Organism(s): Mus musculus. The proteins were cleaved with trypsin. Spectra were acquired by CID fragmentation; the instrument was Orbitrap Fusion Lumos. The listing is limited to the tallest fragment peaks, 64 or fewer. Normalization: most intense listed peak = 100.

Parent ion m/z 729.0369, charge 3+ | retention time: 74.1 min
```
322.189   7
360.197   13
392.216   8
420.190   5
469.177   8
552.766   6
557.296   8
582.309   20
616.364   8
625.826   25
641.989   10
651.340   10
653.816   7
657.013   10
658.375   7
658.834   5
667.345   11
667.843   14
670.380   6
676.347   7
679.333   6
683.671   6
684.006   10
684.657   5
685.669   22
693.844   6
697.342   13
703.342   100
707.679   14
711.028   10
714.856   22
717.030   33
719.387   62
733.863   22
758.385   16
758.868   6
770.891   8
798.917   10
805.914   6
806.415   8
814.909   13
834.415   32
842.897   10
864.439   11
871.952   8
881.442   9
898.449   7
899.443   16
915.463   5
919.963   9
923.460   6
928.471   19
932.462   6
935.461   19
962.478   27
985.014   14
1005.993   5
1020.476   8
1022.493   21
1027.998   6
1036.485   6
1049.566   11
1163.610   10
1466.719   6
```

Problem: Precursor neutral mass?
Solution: 2184.089 Da; that is (m/z − 1.00728) times 3.

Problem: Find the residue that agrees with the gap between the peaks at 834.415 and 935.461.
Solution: The spacing of 101.046 matches threonine (T), whose residue mass is 101.048.

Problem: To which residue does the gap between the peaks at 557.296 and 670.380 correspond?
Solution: Delta = 113.084; match: leucine or isoleucine (L/I) (residue mass 113.084).

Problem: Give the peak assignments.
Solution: 322.189 (y2 +FR), 719.387 (y6), 360.197 (y6²⁺), 834.415 (y7 +D), 935.461 (y8 +T), 1022.493 (y9 +S), 693.844 (y12²⁺ +HLN), 814.909 (y14²⁺ +LE), 864.439 (y15²⁺ +V), 928.471 (y16²⁺ +Q), 985.014 (y17²⁺ +I), 657.013 (y17³⁺), 557.296 (b5), 670.380 (b6 +L), 1049.566 (b9 +EHL), 1163.610 (b10 +N), 582.309 (b10²⁺), 625.826 (b11²⁺ +S), 676.347 (b12²⁺ +T), 1466.719 (b13 +D), 733.863 (b13²⁺), 932.462 (b17²⁺), 1005.993 (b18²⁺ +F), 919.963 (y16-NH3²⁺), 667.345 (b12-H2O²⁺), 667.843 (b12-NH3²⁺), 923.460 (b17-H2O²⁺)

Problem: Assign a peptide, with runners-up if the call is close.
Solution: SEIQVLEHLNSTDPNSVFR [0.99]